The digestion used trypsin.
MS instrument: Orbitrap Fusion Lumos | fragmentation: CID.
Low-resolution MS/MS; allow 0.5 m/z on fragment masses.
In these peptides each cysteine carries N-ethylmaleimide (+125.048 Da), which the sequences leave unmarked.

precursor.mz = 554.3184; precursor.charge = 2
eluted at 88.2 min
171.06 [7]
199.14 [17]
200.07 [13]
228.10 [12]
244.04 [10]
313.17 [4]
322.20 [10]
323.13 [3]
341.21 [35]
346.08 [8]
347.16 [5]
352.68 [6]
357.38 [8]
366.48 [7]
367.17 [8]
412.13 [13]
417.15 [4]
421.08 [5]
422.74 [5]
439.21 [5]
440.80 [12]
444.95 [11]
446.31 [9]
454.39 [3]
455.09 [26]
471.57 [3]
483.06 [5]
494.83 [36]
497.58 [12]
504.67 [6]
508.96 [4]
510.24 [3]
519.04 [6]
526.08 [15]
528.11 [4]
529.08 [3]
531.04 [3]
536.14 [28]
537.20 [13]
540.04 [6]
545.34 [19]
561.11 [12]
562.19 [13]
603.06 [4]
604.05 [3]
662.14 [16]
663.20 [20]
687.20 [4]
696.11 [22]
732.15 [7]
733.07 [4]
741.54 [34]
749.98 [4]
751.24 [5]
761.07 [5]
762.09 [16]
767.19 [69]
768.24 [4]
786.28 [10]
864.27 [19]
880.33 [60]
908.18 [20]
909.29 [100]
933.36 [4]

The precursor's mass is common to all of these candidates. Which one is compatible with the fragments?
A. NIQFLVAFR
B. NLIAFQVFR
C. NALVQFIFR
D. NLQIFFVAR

Candidate B: NLIAFQVFR. Matched b and y ions per candidate: 7 for A, 13 for B, 5 for C and 5 for D.

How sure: very high
Identified fragments: {"322.20": "y2", "421.08": "y3", "696.11": "y5", "767.19": "y6", "880.33": "y7", "440.80": "y7^2", "228.10": "b2", "341.21": "b3", "412.13": "b4", "687.20": "b6", "786.28": "b7", "933.36": "b8", "313.17": "a3", "545.34": "p-H2O^2"}